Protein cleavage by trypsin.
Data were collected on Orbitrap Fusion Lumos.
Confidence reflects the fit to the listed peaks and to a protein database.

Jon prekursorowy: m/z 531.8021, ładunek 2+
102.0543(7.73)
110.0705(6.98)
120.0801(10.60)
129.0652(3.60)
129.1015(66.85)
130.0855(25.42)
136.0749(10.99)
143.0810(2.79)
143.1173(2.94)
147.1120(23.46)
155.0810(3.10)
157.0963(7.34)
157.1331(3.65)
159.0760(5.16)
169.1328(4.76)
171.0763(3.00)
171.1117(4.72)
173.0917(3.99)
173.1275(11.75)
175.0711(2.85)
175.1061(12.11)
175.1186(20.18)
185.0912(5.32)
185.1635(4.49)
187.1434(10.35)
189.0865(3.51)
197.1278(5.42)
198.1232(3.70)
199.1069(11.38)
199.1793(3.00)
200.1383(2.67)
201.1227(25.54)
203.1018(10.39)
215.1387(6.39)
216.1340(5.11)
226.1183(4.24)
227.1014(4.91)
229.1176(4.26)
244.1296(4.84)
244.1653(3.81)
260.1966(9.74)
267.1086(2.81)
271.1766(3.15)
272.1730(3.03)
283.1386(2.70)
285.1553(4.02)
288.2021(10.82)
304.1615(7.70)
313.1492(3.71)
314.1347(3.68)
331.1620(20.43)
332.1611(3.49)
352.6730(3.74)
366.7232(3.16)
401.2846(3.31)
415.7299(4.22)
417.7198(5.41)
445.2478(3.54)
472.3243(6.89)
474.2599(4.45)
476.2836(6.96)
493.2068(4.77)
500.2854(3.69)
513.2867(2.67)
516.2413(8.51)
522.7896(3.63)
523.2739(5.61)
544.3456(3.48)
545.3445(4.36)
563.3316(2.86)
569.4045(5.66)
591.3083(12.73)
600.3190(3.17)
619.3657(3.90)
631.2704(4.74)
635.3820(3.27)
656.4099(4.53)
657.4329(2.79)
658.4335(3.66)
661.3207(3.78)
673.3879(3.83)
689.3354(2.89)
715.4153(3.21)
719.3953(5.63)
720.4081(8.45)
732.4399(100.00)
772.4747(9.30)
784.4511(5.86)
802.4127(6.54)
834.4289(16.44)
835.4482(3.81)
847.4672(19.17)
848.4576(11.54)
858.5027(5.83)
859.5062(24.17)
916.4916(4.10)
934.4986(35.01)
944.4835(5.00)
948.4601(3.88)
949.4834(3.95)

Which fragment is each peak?
175.1186: y1 +R
288.2021: y2 +I
401.2846: y3 +I
472.3243: y4 +A
635.3820: y5 +Y
732.4399: y6 +P
366.7232: y6++
847.4672: y7 +D
934.4986: y8 +S
216.1340: b2 +KS
331.1620: b3 +D
271.1766: y2-NH3
715.4153: y6-NH3
916.4916: y8-H2O
198.1232: b2-H2O
199.1069: b2-NH3
313.1492: b3-H2O
314.1347: b3-NH3
522.7896: p-H2O++
332.1611: int(PYA)
136.0749: immonium Y

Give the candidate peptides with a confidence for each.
{"KSDPYAIIR": "99%"}